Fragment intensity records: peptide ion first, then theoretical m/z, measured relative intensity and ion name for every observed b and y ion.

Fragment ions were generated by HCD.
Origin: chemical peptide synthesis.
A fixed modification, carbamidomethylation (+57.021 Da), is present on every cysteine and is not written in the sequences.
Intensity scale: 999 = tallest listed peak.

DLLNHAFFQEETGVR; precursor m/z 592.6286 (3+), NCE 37
432.257:999 "y4"
690.342:999 "y6"
561.299:789 "y5"
664.341:579 "b6"
811.410:480 "b7"
175.119:450 "y1"
331.209:450 "y3"
229.118:350 "b2"
801.383:350 "b14^2"
818.400:290 "y7"
593.304:260 "b5"
965.469:150 "y8"
1112.537:150 "y9"
958.478:120 "b8"
1183.574:120 "y10"
274.187:80 "y2"
660.820:50 "y11^2"
216.632:40 "y4^2"
342.202:40 "b3"
456.245:30 "b4"
1086.537:30 "b9"
332.674:10 "b6^2"
479.743:10 "b8^2"
717.842:10 "y12^2"
774.384:10 "y13^2"
1320.633:10 "y11"

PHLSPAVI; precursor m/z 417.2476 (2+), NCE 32
235.119:999 "b2"
603.325:979 "b6"
132.102:969 "y1"
435.235:559 "b4"
348.203:260 "b3"
702.393:170 "b7"
231.170:130 "y2"
266.648:80 "b5^2"
532.288:80 "b5"
302.166:30 "b6^2"

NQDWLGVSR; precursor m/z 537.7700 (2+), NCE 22
832.431:999 "y7"
418.241:639 "y4"
243.109:619 "b2"
531.325:410 "y5"
717.404:320 "y6"
262.151:310 "y2"
358.136:190 "b3"
544.215:160 "b4"
657.299:150 "b5"
480.749:130 "y8^2"
813.389:80 "b7"
361.219:60 "y3"
175.119:50 "y1"
714.321:20 "b6"
900.421:10 "b8"

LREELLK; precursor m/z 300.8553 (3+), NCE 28
528.278:999 "b4"
147.113:979 "y1"
260.197:579 "y2"
270.192:300 "b2"
641.362:270 "b5"
394.237:250 "y6^2"
399.235:250 "b3"
373.281:120 "y3"
187.144:30 "y3^2"
264.642:30 "b4^2"
200.121:20 "b3^2"
130.602:10 "y2^2"

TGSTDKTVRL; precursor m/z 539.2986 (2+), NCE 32
488.775:999 "y9^2"
460.264:809 "y8^2"
731.441:749 "y6"
488.319:599 "y4"
616.414:589 "y5"
159.076:549 "b2"
832.489:450 "y7"
919.521:420 "y8"
473.751:410 "b9^2"
416.748:330 "y7^2"
246.108:220 "b3"
976.542:210 "y9"
366.224:200 "y6^2"
462.183:160 "b5"
387.271:140 "y3"
288.203:100 "y2"

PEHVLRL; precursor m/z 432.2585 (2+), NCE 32
637.414:999 "y5"
319.211:949 "y5^2"
500.355:829 "y4"
766.457:519 "y6"
401.287:410 "y3"
227.103:200 "b2"
288.203:190 "y2"
366.711:180 "b6^2"
364.162:150 "b3"
383.732:90 "y6^2"
132.102:60 "y1"
463.230:40 "b4"
576.314:30 "b5"

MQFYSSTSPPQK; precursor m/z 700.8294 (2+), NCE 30
469.277:999 "y4"
260.106:919 "b2"
1141.552:839 "y10"
831.421:549 "y8"
994.484:529 "y9"
407.175:310 "b3"
744.389:230 "y7"
556.309:160 "y5"
372.224:110 "y3"
657.357:90 "y6"
1269.611:40 "y11"
147.113:30 "y1"
570.238:30 "b4"

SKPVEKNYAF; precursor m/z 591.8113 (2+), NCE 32
967.488:999 "y8"
484.248:799 "y8^2"
166.086:759 "y1"
216.134:549 "b2"
771.367:390 "y6"
237.123:280 "y2"
642.325:260 "y5"
870.436:240 "y7"
509.272:200 "b9^2"
541.298:160 "b5"
473.753:120 "b8^2"
412.255:110 "b4"
1017.536:100 "b9"
669.393:90 "b6"
946.499:90 "b8"
783.436:80 "b7"

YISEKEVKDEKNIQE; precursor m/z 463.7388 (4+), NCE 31
148.060:999 "y1"
525.934:470 "y13^3"
277.155:370 "b2"
526.279:350 "b13^3"
563.628:230 "y14^3"
788.397:200 "y13^2"
788.914:200 "b13^2"
732.372:110 "b12^2"
276.119:90 "y2"
675.351:90 "b11^2"
680.359:90 "y11^2"
551.791:60 "y9^2"
744.881:60 "y12^2"
364.187:50 "b3"
616.312:50 "y10^2"
502.256:40 "y8^2"
631.341:40 "y5"
750.367:40 "b6"
875.411:40 "y7"
493.229:30 "b4"
503.246:30 "y4"
546.782:30 "b9^2"
849.435:30 "b7"
488.584:20 "b12^3"
489.269:20 "b8^2"
611.304:20 "b10^2"
621.324:20 "b5"
760.384:20 "y6"
389.203:10 "y3"
438.209:10 "y7^2"

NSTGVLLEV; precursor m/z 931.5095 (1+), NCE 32
459.220:999 "b5"
572.304:610 "b6"
202.082:571 "b2"
360.151:571 "b4"

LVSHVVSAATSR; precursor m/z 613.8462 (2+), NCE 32
691.373:999 "y7"
213.160:679 "b2"
790.442:629 "y8"
507.770:599 "y10^2"
592.305:430 "y6"
1014.533:420 "y10"
464.254:360 "y9^2"
437.251:230 "b4"
536.319:230 "b5"
557.304:120 "y11^2"
175.119:110 "y1"
505.273:100 "y5"
927.501:100 "y9"
434.236:60 "y4"
635.388:60 "b6"
262.151:20 "y2"
300.192:20 "b3"
363.199:20 "y3"
722.420:10 "b7"